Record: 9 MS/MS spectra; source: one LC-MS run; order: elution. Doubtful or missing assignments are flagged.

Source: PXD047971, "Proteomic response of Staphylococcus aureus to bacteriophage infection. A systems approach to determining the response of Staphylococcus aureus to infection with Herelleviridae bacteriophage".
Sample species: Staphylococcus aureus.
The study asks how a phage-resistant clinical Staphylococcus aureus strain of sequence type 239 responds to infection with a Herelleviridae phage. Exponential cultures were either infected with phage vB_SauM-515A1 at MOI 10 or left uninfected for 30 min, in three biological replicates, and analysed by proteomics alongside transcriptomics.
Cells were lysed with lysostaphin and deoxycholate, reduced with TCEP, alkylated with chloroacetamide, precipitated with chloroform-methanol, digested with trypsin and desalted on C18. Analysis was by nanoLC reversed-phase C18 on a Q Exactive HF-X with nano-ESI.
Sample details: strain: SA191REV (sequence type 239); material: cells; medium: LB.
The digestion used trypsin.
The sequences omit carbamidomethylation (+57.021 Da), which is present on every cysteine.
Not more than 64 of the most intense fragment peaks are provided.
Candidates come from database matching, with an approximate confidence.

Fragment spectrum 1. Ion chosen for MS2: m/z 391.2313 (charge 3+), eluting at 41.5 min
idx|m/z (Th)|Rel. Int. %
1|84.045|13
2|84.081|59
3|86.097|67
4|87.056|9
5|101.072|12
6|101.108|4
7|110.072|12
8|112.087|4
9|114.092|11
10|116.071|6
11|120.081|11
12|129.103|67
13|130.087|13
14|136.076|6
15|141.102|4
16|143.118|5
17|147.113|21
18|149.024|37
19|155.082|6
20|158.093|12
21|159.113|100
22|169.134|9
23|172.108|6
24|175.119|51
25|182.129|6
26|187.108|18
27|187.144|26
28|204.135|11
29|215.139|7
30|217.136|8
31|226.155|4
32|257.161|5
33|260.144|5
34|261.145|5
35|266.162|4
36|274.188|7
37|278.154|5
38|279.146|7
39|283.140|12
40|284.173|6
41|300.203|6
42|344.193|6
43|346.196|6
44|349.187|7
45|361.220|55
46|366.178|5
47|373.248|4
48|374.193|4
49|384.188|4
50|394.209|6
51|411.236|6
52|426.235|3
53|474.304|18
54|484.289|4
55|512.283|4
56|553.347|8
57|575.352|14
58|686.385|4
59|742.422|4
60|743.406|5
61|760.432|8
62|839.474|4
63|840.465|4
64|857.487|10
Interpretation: SVKPGQTISVR
Reliability: 0.99
Alternatives: none in contention
PTMs: none
Molecular formula: C50H90N16O16
Share of listed intensity explained: 63%
Precursor neutral mass: 1170.672 Da
Order taken from the database: S1-V2, G5-Q6
Explained peaks:
84.045 → imm Q-NH3
84.081 → imm K-NH3
86.097 → imm L/I
101.072 → imm Q
101.108 → imm K
112.087 → imm R-NH3
155.082 → internal-PG
158.093 → y1-NH3
159.113 → a2
172.108 → y3-H2O 2+
175.119 → y1
187.108 → b2
187.144 → internal-TI-CO
215.139 → internal-TI
226.155 → internal-KP
257.161 → y2-NH3
274.188 → y2
283.140 → internal-PGQ
344.193 → y3-NH3
361.220 → y3
384.188 → internal-PGQT
411.236 → internal-KPGQ
474.304 → y4
484.289 → y9-H2O 2+
575.352 → y5
686.385 → y6-NH3
742.422 → y7-H2O
743.406 → y7-NH3
760.432 → y7
839.474 → y8-H2O
840.465 → y8-NH3
857.487 → y8

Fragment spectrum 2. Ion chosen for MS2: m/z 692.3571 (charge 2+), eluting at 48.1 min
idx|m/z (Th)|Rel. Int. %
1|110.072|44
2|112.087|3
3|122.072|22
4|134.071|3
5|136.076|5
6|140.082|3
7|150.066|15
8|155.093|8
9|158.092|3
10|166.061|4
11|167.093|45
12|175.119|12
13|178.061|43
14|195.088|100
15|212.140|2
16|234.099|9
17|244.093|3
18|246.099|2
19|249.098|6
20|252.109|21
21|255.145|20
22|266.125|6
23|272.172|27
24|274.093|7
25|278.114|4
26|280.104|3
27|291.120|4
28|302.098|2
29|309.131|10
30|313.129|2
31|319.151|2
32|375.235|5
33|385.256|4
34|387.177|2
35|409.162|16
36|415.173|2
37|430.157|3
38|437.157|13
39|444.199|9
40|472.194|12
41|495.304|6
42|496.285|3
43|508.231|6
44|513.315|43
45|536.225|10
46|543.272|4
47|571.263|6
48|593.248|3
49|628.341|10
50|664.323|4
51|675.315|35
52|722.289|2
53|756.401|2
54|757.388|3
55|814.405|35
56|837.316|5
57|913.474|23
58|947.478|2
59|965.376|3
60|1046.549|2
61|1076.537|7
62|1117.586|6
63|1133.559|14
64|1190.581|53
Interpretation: HQAVETINDSIR via the M+1 peak
Reliability: 0.55
Alternatives: none in contention
Precursor neutral mass: 1382.700 Da (M+1 peak)
Explained peaks:
110.072 → imm H
112.087 → imm R-NH3
158.092 → y1-NH3
175.119 → y1
249.098 → b2-NH3
266.125 → b2
319.151 → b3-H2O
375.235 → y3
947.478 → y8
1046.549 → y9
1117.586 → y10
1190.581 → b11-H2O

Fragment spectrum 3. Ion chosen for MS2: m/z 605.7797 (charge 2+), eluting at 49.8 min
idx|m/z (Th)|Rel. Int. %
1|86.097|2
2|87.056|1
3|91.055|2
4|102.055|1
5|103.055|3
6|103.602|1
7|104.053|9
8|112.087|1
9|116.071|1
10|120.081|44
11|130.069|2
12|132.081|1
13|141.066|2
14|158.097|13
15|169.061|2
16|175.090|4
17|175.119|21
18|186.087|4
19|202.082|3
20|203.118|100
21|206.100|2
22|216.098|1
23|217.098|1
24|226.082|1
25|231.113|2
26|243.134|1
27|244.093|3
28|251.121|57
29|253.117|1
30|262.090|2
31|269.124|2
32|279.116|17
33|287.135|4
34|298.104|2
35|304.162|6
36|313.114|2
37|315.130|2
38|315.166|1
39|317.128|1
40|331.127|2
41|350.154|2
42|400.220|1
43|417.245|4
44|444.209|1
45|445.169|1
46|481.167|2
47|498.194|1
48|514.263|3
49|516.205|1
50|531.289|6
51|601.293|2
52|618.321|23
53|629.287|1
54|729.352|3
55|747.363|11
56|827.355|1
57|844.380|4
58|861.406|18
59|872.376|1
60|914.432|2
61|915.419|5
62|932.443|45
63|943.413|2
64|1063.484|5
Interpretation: FMANESNIER
Reliability: 0.99
Alternatives: none in contention
PTMs: none
Molecular formula: C50H79N15O18S
Share of listed intensity explained: 68%
Precursor neutral mass: 1209.545 Da
Order taken from the database: none
Explained peaks:
86.097 → imm L/I
87.056 → imm N
102.055 → imm E
104.053 → imm M
112.087 → imm R-NH3
120.081 → imm F
175.119 → y1
186.087 → internal-AN
202.082 → internal-SN
216.098 → internal-NE-CO
226.082 → internal-NE-H2O
243.134 → internal-IE
244.093 → internal-NE
251.121 → a2
279.116 → b2
287.135 → y2-NH3
304.162 → y2
313.114 → internal-NES-H2O
315.130 → internal-ANE
315.166 → internal-SNI
317.128 → internal-MAN
331.127 → internal-NES
350.154 → b3
400.220 → y3-NH3
417.245 → y3
444.209 → internal-ESNI
445.169 → internal-NESN
514.263 → y4-NH3
531.289 → y4
601.293 → y5-NH3
618.321 → y5
729.352 → y6-H2O
747.363 → y6
844.380 → y7-NH3
861.406 → y7
914.432 → y8-H2O
915.419 → y8-NH3
932.443 → y8
1063.484 → y9

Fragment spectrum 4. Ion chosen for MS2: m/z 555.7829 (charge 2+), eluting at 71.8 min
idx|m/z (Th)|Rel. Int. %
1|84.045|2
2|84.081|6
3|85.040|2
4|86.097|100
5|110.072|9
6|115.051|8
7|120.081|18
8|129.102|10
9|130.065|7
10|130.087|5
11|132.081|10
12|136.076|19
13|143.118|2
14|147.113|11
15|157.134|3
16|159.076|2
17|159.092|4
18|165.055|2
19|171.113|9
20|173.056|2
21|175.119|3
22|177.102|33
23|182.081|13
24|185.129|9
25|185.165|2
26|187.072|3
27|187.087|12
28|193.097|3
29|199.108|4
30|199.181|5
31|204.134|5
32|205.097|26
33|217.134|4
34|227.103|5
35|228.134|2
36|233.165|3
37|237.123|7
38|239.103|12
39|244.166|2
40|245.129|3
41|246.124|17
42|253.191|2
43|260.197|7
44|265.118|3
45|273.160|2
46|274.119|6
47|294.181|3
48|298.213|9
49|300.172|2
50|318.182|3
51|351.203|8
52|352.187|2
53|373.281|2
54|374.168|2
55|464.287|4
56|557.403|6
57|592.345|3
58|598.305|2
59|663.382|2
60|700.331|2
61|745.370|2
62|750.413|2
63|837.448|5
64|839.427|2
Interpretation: SWSSAGALGFK
Reliability: 0.95
Alternatives: none in contention
PTMs: none
Molecular formula: C51H75N13O15
Share of listed intensity explained: 42%
Precursor neutral mass: 1109.551 Da
Order taken from the database: S1-W2, G6-A7
Explained peaks:
84.081 → imm K-NH3
86.097 → imm L/I
120.081 → imm F
129.102 → y1-H2O
130.087 → y1-NH3
147.113 → y1
159.092 → imm W
246.124 → a2
274.119 → b2
294.181 → y2
318.182 → internal-LGF
351.203 → y3
464.287 → y4
592.345 → y6
663.382 → y7
750.413 → y8
837.448 → y9

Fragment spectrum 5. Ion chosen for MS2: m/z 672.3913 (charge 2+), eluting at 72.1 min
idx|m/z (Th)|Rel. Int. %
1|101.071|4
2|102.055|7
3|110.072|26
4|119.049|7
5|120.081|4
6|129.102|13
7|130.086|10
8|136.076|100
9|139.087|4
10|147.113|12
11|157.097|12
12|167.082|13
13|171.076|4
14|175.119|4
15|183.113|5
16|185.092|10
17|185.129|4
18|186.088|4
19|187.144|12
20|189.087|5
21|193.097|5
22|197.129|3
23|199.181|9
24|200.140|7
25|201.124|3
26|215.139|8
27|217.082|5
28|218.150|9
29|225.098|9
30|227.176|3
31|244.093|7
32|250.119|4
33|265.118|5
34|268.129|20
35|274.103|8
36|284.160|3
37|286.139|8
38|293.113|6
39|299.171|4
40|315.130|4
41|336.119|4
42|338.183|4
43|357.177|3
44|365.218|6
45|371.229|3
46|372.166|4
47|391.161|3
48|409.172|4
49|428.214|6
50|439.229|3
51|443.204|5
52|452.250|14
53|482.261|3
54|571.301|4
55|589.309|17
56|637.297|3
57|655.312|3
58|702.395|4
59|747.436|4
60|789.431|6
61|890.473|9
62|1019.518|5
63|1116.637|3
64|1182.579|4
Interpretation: QVGQAIVTIATSR
Reliability: 0.15
Alternatives: KAIRAVTNSEVR (prob. 0.10)
The evidence is split between these peptides.
Precursor neutral mass: 1342.768 Da
Explained peaks, taking the likeliest candidate:
101.071 → a1
175.119 → y1
200.140 → a2
268.129 → b3-NH3
365.218 → y7-H2O 2+
747.436 → y7
1116.637 → y11

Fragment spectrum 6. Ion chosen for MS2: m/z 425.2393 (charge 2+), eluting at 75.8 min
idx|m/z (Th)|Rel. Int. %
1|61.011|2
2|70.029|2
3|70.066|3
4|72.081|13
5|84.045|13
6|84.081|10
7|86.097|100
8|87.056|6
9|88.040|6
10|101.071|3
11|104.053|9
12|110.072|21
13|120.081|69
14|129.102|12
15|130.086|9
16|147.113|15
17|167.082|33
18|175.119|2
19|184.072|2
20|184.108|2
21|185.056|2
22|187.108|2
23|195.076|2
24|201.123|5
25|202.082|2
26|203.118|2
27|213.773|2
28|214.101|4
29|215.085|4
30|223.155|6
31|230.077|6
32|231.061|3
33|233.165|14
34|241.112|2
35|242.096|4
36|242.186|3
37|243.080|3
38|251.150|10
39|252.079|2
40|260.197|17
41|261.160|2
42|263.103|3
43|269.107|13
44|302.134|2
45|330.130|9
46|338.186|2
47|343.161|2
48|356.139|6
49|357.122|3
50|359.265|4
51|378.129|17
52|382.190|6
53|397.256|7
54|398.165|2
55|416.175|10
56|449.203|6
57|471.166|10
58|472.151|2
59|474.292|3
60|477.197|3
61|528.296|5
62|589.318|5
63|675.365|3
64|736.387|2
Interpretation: LFDDVLK
Reliability: 0.95
Alternatives: none in contention
PTMs: none
Molecular formula: C40H64N8O12
Share of listed intensity explained: 58%
Precursor neutral mass: 848.464 Da
Order taken from the database: none
Explained peaks:
72.081 → imm V
84.081 → imm K-NH3
86.097 → imm L/I
88.040 → imm D
120.081 → imm F
129.102 → y1-H2O
130.086 → y1-NH3
147.113 → y1
231.061 → internal-DD
233.165 → a2
242.186 → y2-H2O
260.197 → y2
261.160 → b2
263.103 → internal-FD
330.130 → internal-DDV
359.265 → y3
378.129 → internal-FDD
474.292 → y4
477.197 → internal-FDDV
589.318 → y5
736.387 → y6

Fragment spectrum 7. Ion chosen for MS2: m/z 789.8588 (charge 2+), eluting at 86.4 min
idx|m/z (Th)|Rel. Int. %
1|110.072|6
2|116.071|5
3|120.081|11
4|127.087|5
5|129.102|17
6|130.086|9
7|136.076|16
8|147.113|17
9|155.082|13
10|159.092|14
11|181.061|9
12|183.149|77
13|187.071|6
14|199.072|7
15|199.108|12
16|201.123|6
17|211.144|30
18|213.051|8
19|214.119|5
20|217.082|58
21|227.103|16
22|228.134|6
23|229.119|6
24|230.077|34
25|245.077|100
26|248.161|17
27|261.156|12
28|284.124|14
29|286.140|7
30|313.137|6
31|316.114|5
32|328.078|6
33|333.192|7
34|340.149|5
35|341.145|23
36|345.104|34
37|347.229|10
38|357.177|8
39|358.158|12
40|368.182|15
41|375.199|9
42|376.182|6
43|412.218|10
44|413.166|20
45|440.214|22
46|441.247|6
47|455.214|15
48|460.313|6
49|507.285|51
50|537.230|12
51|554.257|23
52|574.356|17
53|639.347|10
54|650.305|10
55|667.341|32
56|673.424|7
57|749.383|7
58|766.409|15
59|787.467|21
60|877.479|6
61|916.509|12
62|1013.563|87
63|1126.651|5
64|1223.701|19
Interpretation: PGEEIEWQNYWK
Reliability: 0.60
Alternatives: none in contention
Precursor neutral mass: 1577.703 Da
Explained peaks:
127.087 → a2
129.102 → y1-H2O
130.086 → y1-NH3
136.076 → imm Y
147.113 → y1
155.082 → b2
159.092 → imm W
284.124 → b3
333.192 → y2
413.166 → b4

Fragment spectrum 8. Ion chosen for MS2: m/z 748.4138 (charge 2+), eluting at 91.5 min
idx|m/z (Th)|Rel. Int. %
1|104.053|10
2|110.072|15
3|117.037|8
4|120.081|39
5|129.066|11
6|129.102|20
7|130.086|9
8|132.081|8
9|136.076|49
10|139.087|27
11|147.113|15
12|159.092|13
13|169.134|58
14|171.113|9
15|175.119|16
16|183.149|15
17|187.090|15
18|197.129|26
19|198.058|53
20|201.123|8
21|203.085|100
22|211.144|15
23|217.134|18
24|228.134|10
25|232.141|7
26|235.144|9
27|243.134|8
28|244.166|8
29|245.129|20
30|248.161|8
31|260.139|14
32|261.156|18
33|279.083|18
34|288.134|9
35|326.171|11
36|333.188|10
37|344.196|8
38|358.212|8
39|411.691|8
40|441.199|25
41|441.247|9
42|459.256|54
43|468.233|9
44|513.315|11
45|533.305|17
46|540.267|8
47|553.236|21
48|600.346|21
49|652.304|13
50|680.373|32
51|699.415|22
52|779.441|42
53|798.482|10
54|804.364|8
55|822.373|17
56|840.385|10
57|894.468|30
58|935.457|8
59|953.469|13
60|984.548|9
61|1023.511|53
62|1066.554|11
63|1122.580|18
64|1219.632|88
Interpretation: unidentified
Precursor neutral mass: 1494.813 Da

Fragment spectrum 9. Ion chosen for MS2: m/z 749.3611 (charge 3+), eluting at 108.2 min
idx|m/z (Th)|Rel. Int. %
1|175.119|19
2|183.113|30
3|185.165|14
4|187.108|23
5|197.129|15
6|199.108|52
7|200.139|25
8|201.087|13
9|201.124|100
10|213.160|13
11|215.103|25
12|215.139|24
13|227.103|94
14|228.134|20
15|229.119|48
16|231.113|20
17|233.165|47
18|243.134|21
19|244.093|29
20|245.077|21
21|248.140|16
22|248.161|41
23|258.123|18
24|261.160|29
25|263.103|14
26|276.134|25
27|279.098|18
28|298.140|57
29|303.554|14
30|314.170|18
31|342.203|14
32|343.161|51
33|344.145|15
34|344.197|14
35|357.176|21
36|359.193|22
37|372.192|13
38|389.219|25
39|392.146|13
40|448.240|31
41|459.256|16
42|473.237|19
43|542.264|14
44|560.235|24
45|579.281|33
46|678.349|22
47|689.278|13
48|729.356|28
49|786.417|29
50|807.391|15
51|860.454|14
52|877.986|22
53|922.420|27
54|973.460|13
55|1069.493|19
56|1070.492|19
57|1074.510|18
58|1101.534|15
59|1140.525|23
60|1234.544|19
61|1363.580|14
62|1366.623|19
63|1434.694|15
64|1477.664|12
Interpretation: QFITSSTLPEAFDEVMAETK via the M+2 peak
Reliability: 0.99
Alternatives: none in contention
PTMs: none
Molecular formula: C99H154N22O35S
Share of listed intensity explained: 33%
Precursor neutral mass: 2245.061 Da (M+2 peak)
Order taken from the database: Q1-F2, T4-L8, P9-E10, A17-E18, T19-K20
Explained peaks:
248.140 → a2
248.161 → y2
258.123 → b2-H2O
276.134 → b2
298.140 → internal-PEA
344.145 → internal-DEV
359.193 → y3-H2O
372.192 → b3-NH3
389.219 → b3
392.146 → internal-FDE
448.240 → y4
473.237 → b4-NH3
560.235 → internal-PEAFD
579.281 → y5
678.349 → y6
689.278 → internal-PEAFDE
807.391 → y7
860.454 → b8-H2O
922.420 → y8
1069.493 → y9
1070.492 → y9 iso1
1140.525 → y10
1366.623 → y12